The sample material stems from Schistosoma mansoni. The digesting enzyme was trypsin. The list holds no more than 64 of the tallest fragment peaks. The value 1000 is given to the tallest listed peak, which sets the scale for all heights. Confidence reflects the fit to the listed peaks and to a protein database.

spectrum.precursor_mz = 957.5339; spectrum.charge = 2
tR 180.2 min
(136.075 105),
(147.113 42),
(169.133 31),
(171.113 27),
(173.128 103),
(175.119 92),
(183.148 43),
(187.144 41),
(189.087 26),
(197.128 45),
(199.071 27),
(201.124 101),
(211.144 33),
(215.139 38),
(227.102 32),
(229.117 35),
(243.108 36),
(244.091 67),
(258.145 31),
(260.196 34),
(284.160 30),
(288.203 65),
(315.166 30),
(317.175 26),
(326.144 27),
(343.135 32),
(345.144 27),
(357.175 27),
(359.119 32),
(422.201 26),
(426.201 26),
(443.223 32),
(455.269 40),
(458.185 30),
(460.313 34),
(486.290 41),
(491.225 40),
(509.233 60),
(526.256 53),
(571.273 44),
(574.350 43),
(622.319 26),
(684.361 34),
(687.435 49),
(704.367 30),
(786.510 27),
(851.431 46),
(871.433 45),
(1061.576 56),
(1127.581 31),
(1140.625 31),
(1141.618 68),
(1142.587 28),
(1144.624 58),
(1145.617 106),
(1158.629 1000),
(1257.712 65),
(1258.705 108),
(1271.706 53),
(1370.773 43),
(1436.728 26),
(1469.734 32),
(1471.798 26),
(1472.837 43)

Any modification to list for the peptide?
No, none to report.

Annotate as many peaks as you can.
147.113 is y1+, 260.196 is y2+, 460.313 is y4+, 574.350 is y5+, 687.435 is y6+, 786.510 is y7+, 1144.624 is y10+, 1257.712 is y11+, 1370.773 is y12+, 201.124 is b2+, 258.145 is b3+, 443.223 is b5+, 1127.581 is y10-NH3+, 426.201 is b5-NH3+, 526.256 is b6-H2O+, 1436.728 is b14-H2O+, 173.128 is a2+, 243.108 is int. GNA, 315.166 is int. LNS, 357.175 is int. INE, 359.119 is int. NED, 458.185 is int. NEDV

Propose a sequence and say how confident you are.
SLGNATIINEDVLNSLLK, almost certain

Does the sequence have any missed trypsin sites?
No.

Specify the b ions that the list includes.
b2, b3 and b5.

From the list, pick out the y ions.
y1, y2, y4, y5, y6, y7, y10, y11 and y12.